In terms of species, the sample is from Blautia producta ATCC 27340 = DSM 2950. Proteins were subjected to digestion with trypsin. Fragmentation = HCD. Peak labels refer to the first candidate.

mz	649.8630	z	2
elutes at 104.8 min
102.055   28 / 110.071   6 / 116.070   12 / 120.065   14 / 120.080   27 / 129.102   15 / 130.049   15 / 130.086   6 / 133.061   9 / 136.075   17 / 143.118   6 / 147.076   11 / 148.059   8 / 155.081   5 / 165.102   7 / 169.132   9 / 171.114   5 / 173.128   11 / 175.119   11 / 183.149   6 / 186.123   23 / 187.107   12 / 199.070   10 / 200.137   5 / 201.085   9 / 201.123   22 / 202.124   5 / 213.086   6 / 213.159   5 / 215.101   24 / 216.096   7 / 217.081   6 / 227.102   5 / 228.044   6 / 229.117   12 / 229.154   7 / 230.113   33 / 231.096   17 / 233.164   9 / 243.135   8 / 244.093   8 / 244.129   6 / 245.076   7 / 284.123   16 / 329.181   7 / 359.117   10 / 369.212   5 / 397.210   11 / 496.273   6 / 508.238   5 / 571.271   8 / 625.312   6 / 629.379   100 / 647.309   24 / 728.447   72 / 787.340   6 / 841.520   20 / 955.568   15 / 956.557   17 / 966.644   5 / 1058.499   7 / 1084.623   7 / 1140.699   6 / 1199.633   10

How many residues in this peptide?
11 residues in total.

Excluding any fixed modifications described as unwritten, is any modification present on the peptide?
No, there is none to report.

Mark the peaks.
175.119 y1; 629.379 y5; 728.447 y6; 841.520 y7; 955.568 y8; 1084.623 y9; 1199.633 y10; 215.101 b2; 571.271 b5; 187.107 a2; 359.117 internal DEN; 102.055 imm E

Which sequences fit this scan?
VDENIVPILMR
Estimated probability: 99%

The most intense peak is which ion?
m/z: 629.379 | Ion: y5 | Description: the last 5 residues (PILMR), charge 1+

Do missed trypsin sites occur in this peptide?
Missed cleavages: none.

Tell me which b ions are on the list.
b2 and b5.